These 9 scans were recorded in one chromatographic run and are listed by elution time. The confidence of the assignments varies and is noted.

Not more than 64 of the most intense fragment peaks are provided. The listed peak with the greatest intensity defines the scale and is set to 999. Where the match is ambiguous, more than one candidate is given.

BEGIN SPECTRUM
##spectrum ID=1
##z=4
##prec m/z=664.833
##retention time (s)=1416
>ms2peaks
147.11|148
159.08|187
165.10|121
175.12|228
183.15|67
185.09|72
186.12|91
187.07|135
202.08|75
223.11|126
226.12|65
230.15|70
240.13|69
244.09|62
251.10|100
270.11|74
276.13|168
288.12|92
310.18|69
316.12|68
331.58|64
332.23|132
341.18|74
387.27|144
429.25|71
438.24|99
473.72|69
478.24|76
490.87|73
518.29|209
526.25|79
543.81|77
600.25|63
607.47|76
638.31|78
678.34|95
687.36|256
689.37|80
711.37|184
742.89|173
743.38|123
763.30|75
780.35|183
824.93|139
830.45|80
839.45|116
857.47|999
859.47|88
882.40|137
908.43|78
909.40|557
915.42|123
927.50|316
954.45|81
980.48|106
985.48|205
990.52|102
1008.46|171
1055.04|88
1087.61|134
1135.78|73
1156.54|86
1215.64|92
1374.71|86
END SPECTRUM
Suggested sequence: KYGETSNEVFQSAETKPLEGEGKK
P(correct): 0.90
Elemental formula: C115H182N30O42
Share of listed intensity explained: 44%
Observed mass: 2655.303 Da
Ion assignments: 147.11 y1 +K | 332.23 y3 +GK | 518.29 y5 +GE | 857.47 y8 +PLE | 429.25 y8++ | 543.81 y10++ +TK | 1215.64 y11 +E | 687.36 y13++ +SA | 824.93 y15++ +FQ | 478.24 b4 | 780.35 b7 +TSN | 909.40 b8 +E | 1008.46 b9 +V | 839.45 y8-H2O | 742.89 y14-NH3++ | 244.09 internal GEG | 270.11 internal GET-H2O | 288.12 internal GET | 316.12 internal EGE | 526.25 internal PLEGE

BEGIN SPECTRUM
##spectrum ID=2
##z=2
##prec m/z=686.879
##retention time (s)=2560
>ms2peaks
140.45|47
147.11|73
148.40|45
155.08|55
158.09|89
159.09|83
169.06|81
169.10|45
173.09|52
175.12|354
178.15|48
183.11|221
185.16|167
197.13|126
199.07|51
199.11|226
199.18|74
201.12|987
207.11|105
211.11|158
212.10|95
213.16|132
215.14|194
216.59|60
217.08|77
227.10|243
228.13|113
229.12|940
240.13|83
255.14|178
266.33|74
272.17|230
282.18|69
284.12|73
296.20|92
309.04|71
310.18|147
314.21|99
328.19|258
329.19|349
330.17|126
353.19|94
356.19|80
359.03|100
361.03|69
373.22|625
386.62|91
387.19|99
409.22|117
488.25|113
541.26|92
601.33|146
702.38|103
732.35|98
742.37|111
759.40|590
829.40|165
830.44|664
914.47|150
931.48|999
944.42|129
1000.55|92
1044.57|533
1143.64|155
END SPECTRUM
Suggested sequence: EVVLTAGTLDTPR with an M+1 precursor
P(correct): 0.90
Elemental formula: C59H102N16O21
Share of listed intensity explained: 73%
Observed mass: 1371.743 Da (M+1 peak)
Ion assignments: 175.12 y1 +R | 272.17 y2 +P | 373.22 y3 +T | 488.25 y4 +D | 601.33 y5 +L | 702.38 y6 +T | 759.40 y7 +G | 830.44 y8 +A | 931.48 y9 +T | 1044.57 y10 +L | 1143.64 y11 +V | 229.12 b2 +EV | 328.19 b3 +V | 158.09 y1-NH3 | 255.14 y2-NH3 | 356.19 y3-NH3 | 742.37 y7-NH3 | 211.11 b2-H2O | 310.18 b3-H2O | 201.12 a2 | 155.08 internal TA-H2O | 173.09 internal TA | 185.16 internal VL-CO | 197.13 internal LT-H2O | 199.07 internal DT-H2O | 199.11 internal TP | 213.16 internal VL | 215.14 internal LT | 217.08 internal DT | 296.20 internal VLT-H2O | 314.21 internal VLT | 330.17 internal TLD

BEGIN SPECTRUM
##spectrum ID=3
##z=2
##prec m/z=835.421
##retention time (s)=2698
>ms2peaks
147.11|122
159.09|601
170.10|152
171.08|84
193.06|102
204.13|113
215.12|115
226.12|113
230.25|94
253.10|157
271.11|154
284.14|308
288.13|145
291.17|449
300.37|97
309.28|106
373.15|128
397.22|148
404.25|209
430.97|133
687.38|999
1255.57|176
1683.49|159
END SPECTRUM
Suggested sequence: WTSESALAHPWLSGK
P(correct): 0.90
Elemental formula: C77H112N20O22
Share of listed intensity explained: 64%
Observed mass: 1668.827 Da
Ion assignments: 147.11 y1 +K | 204.13 y2 +G | 291.17 y3 +S | 404.25 y4 +L | 687.38 y6 +PW | 288.13 b2 +WT | 284.14 internal PW | 397.22 internal PWL | 159.09 immonium W

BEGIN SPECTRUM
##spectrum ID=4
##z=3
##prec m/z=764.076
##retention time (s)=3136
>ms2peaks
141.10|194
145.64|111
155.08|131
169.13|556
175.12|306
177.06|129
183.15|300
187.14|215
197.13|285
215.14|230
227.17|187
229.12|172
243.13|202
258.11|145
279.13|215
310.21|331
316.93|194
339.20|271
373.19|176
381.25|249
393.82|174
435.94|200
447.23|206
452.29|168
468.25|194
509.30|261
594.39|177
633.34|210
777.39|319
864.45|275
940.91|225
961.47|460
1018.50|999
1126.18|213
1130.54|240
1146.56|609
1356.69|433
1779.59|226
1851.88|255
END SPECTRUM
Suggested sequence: GIPVLAAPSQPIQGPSGSSVGNTR
P(correct): 0.90
Elemental formula: C98H164N30O33
Share of listed intensity explained: 44%
Observed mass: 2289.206 Da
Ion assignments: 175.12 y1 +R | 447.23 y4 +GNT | 633.34 y6 +SV | 777.39 y8 +GS | 961.47 y10 +PS | 1018.50 y11 +G | 1146.56 y12 +Q | 1356.69 y14 +PI | 310.21 internal IPV | 339.20 internal QPI | 381.25 internal PVLA | 452.29 internal PVLAA

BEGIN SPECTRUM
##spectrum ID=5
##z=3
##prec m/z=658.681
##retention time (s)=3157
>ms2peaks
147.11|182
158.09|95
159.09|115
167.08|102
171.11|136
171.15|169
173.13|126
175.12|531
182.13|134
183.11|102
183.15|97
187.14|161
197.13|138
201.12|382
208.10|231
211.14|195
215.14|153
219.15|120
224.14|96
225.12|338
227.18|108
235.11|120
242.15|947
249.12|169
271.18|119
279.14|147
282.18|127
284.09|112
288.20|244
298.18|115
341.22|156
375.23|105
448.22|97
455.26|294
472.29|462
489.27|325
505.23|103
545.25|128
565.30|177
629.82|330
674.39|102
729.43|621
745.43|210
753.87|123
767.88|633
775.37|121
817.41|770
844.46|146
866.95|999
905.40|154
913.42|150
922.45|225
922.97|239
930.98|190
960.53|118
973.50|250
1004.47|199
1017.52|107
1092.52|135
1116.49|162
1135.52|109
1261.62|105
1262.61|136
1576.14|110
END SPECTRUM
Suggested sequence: LQVVFEEREDGSIPSLR
P(correct): 0.99
Elemental formula: C86H140N24O29
Share of listed intensity explained: 63%
Observed mass: 1973.021 Da
Ion assignments: 175.12 y1 +R | 288.20 y2 +L | 375.23 y3 +S | 472.29 y4 +P | 729.43 y7 +GSI | 844.46 y8 +D | 973.50 y9 +E | 565.30 y10++ +R | 629.82 y11++ +E | 767.88 y13++ +FE | 817.41 y14++ +V | 866.95 y15++ +V | 930.98 y16++ +Q | 242.15 b2 +LQ | 341.22 b3 +V | 158.09 y1-NH3 | 271.18 y2-NH3 | 455.26 y4-NH3 | 922.45 y16-NH3++ | 224.14 b2-H2O | 225.12 b2-NH3 | 173.13 internal SI-CO | 183.11 internal SI-H2O | 183.15 internal IP-CO | 201.12 internal SI | 211.14 internal IP | 298.18 internal SIP | 505.23 internal VFEE

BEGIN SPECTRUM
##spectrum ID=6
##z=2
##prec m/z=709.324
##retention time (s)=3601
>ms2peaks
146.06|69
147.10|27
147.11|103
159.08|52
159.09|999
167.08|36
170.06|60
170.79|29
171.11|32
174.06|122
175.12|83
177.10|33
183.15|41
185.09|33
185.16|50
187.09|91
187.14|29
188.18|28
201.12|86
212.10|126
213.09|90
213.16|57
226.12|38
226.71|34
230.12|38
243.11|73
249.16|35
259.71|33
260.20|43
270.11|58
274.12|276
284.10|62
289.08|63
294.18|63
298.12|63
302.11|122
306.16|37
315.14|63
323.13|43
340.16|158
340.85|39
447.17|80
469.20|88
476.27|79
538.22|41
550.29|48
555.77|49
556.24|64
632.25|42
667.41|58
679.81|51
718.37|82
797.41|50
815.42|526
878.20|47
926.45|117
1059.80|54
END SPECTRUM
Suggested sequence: [Acetyl]-MDWQPNQESLK
P(correct): 0.99
Elemental formula: C61H92N16O21S
Share of listed intensity explained: 67%
Observed mass: 1416.633 Da
Ion assignments: 147.11 y1 +K | 260.20 y2 +L | 476.27 y4 +ES | 718.37 y6 +NQ | 815.42 y7 +P | 174.06 b1 +[Acetyl]-M | 289.08 b2 +D | 797.41 y7-H2O | 926.45 y8-NH3 | 146.06 a1 | 447.17 a3 | 201.12 internal SL | 212.10 internal PN | 226.12 internal QP | 243.11 internal NQ | 274.12 internal DW-CO | 302.11 internal DW | 315.14 internal WQ | 340.16 internal QPN | 469.20 internal PNQE | 556.24 internal PNQES | 159.09 immonium W

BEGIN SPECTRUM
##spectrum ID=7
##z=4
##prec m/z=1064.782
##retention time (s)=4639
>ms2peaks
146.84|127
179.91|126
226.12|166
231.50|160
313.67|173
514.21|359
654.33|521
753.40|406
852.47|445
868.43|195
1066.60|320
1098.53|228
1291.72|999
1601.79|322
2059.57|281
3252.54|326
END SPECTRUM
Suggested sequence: ETETAYELQGELPGIERDNLTIEFTDPQTLVVGGHVER
P(correct): 0.60
Observed mass: 4255.099 Da
Ion assignments: 654.33 y6 | 753.40 y7 +V | 852.47 y8 +V | 1066.60 y10 +TL | 1291.72 y12 +PQ | 514.21 b5-H2O | 226.12 internal PQ

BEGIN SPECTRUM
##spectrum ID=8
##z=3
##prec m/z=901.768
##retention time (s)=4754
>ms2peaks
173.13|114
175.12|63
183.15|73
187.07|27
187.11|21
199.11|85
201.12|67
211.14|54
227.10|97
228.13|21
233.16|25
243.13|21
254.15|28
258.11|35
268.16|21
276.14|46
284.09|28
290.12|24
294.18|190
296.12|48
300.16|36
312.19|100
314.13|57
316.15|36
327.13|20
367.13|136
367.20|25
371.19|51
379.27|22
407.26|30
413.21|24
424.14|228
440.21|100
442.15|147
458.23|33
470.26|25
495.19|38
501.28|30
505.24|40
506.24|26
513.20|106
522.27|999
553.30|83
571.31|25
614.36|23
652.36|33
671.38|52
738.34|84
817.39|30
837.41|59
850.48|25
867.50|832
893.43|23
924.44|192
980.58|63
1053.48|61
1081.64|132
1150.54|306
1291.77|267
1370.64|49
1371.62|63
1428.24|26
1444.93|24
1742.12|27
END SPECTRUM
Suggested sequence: SIAGELVFQTGMVGYPESVTDPSYR
P(correct): 0.90
Elemental formula: C120H183N29O40S
Share of listed intensity explained: 44%
Observed mass: 2702.282 Da
Ion assignments: 175.12 y1 +R | 522.27 y4 +PSY | 738.34 y6 +TD | 837.41 y7 +V | 924.44 y8 +S | 1053.48 y9 +E | 1150.54 y10 +P | 201.12 b2 +SI | 458.23 b5 +AGE | 571.31 b6 +L | 505.24 y4-NH3 | 254.15 b3-H2O | 440.21 b5-H2O | 553.30 b6-H2O | 652.36 b7-H2O | 173.13 a2 | 258.11 internal AGE | 290.12 internal TGM | 296.12 internal PES-H2O | 300.16 internal GEL | 314.13 internal PES | 316.15 internal ESV | 371.19 internal IAGE | 413.21 internal PESV

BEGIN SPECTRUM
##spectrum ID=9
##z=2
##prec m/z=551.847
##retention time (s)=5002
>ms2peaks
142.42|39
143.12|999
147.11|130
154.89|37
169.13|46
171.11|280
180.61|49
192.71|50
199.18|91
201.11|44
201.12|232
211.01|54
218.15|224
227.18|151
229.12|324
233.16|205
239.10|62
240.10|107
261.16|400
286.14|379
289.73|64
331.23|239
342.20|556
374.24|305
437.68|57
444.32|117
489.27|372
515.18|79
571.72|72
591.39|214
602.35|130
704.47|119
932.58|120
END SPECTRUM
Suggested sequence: AVDLLFLIAK
P(correct): 0.99
Elemental formula: C54H91N11O13
Share of listed intensity explained: 80%
Observed mass: 1101.679 Da
Ion assignments: 147.11 y1 +K | 218.15 y2 +A | 331.23 y3 +I | 444.32 y4 +L | 591.39 y5 +F | 704.47 y6 +L | 932.58 y8 +DL | 171.11 b2 +AV | 286.14 b3 +D | 201.12 y2-NH3 | 143.12 a2 | 199.18 internal LL-CO | 227.18 internal LL | 229.12 internal DL | 233.16 internal LF-CO | 261.16 internal LF | 342.20 internal DLL | 374.24 internal LLF

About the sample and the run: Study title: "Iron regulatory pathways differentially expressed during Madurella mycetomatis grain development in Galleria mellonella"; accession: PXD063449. Species sampled: Madurella mycetomatis. Conditions of this sample: strain: MM55; material: mycelia; treatment: iron limitation; time: 7 days; medium: iron-deplete yeast nitrogen base with glucose and glutamine, pH 6.5; extract: SDS lysate, FASP tryptic digest. Proteolytic enzyme: trypsin. Run on Q Exactive, fragmented with HCD.